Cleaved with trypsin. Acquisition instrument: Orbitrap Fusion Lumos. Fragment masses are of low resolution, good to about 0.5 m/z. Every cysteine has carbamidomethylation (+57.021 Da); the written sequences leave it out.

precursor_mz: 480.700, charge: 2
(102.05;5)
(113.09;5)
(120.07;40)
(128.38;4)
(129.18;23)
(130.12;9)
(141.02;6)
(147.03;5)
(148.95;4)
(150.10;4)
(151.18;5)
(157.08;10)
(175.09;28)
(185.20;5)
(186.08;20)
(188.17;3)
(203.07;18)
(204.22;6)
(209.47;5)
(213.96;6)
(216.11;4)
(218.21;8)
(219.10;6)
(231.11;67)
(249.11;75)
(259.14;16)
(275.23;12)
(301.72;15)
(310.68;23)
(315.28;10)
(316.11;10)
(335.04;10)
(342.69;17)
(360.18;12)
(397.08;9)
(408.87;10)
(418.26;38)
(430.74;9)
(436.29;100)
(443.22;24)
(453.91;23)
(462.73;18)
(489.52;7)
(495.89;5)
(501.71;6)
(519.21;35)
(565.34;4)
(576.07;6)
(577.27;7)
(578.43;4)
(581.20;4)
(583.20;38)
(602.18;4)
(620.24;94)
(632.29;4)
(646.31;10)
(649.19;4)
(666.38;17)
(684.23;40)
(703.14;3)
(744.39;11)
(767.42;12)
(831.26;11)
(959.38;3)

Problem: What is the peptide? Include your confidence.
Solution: EFTM[+15.9949]TCR
Estimated probability: 99%

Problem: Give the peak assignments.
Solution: 102.05 [a1], 120.07 [F immonium], 157.08 [y1-18], 175.09 [y1], 249.11 [a2], 259.14 [b2-18], 335.04 [y2], 342.69 [y5^2], 360.18 [b3-18], 436.29 [y3], 565.34 [y4-18], 583.20 [y4], 684.23 [y5], 831.26 [y6]